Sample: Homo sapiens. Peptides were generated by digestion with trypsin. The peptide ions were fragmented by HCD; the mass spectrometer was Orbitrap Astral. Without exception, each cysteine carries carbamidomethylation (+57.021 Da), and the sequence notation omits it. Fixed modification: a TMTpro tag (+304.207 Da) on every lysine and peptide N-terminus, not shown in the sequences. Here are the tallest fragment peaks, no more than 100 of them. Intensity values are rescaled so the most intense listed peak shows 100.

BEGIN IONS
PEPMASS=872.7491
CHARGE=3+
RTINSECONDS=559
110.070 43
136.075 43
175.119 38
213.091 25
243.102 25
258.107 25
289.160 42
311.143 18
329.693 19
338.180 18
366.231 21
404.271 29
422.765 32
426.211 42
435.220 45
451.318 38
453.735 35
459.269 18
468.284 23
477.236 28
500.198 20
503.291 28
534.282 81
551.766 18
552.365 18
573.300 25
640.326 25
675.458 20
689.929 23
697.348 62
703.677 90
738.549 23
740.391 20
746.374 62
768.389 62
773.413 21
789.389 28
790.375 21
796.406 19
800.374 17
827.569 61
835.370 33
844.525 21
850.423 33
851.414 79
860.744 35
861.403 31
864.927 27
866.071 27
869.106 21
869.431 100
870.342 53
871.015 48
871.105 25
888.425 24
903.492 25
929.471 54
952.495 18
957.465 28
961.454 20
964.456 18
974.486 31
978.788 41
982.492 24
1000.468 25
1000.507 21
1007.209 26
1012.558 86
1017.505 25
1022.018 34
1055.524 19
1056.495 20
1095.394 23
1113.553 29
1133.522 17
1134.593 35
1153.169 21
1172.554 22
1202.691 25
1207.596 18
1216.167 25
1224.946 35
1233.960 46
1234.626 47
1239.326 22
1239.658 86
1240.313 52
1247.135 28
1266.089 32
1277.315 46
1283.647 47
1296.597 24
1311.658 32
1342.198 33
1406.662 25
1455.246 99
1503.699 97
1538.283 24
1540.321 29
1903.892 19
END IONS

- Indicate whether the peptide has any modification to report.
  No, none to report.

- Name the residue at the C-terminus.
  Arginine, R.

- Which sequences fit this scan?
  NDYATMLPDSTEIDQDTINR [very high]

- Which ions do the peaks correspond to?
  y1 at 175.119, y2 at 289.160, y4 at 503.291, y6 at 746.374, y7 at 861.403, y8 at 974.486, y13 at 1503.699, b2 at 534.282, b3 at 697.348, b4 at 768.389, b5 at 869.431, b6 at 1000.468, b7 at 1113.553, y8-NH3 at 957.465, y14-NH3^2 at 800.374, b5-H2O at 851.414, a4 at 740.391, immonium Y at 136.075